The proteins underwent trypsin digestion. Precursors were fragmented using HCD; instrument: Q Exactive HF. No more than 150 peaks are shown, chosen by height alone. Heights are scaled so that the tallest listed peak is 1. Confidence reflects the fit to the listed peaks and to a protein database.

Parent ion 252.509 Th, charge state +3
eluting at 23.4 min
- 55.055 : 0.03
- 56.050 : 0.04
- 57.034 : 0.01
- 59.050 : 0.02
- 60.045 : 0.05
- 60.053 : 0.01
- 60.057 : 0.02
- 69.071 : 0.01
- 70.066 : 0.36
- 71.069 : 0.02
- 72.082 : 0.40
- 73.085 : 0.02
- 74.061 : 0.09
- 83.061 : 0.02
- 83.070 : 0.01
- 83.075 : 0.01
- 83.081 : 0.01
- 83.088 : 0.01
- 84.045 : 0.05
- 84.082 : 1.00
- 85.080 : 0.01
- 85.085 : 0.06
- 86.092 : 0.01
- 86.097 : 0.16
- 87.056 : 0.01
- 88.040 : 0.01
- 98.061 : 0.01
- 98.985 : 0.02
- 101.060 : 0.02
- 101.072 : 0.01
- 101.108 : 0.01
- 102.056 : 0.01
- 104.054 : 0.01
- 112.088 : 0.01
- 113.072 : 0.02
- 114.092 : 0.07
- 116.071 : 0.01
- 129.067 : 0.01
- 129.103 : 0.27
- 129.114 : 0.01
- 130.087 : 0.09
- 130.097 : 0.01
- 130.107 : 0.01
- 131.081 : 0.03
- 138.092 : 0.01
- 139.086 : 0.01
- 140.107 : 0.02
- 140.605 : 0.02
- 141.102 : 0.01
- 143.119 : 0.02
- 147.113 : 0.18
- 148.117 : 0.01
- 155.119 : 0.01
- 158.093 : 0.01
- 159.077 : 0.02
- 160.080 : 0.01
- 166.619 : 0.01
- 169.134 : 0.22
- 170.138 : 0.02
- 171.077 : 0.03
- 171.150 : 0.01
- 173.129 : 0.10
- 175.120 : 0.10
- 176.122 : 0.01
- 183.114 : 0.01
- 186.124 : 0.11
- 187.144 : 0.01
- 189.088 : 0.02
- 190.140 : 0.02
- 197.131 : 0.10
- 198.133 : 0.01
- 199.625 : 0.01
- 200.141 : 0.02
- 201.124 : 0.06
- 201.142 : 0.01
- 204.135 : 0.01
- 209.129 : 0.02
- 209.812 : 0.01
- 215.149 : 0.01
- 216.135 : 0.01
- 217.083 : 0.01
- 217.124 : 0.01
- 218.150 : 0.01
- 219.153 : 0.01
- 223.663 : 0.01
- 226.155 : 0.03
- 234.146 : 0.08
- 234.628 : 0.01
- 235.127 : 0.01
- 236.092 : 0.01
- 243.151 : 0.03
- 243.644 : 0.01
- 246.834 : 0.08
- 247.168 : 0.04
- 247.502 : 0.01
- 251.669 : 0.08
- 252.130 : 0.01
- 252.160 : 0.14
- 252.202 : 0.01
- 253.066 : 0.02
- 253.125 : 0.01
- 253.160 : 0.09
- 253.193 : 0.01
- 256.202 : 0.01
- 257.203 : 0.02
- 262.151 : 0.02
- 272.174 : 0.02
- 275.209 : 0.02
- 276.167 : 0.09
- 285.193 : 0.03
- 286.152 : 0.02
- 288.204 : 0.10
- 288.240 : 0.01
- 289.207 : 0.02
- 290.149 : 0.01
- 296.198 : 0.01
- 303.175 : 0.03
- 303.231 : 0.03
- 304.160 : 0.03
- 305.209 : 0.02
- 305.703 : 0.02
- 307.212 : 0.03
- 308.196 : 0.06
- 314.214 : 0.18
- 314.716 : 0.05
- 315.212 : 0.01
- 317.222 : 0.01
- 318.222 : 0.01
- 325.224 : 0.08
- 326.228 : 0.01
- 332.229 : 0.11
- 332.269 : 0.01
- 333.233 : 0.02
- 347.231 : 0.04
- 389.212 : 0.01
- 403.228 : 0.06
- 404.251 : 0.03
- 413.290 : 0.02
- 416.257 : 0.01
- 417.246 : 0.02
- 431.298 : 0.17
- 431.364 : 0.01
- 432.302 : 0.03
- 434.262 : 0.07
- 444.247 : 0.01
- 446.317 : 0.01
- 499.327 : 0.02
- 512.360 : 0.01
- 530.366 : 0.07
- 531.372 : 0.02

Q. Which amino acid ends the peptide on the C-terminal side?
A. Lysine [K].

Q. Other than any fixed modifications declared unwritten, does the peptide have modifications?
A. No.

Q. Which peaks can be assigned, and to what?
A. 84.08 is imm. K-NH3, 72.08 is imm. V, 70.07 is imm. P, 129.10 is y1-H2O, 314.21 is y6^2, 147.11 is y1, 431.30 is y4, 332.23 is y3, 74.06 is y1^2, 130.09 is y1-NH3, 246.83 is prec-NH3^3, 325.22 is b3, 530.37 is y5, 308.20 is b3-NH3, 85.09 is imm. K-NH3+i, 314.72 is y6^2+i, 247.17 is prec-NH3^3+i, 432.30 is y4+i, 226.16 is b2, 307.21 is b3-H2O, 285.19 is VGK internal, 275.21 is y2, 333.23 is y3+i, 209.13 is b2-NH3, 305.70 is y6-NH3^2, 531.37 is y5+i, 73.09 is imm. V+i, 71.07 is imm. P+i, 305.21 is b6^2, 413.29 is y4-H2O, 296.20 is PVV internal, 101.11 is a1, 247.50 is prec-NH3^3+2i, 204.14 is b4-NH3^2, 166.62 is y3^2, 209.81 is y6^3, 326.23 is b3+i, 148.12 is y1+i

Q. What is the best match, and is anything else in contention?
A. KPVVGKK
Confidence: very strong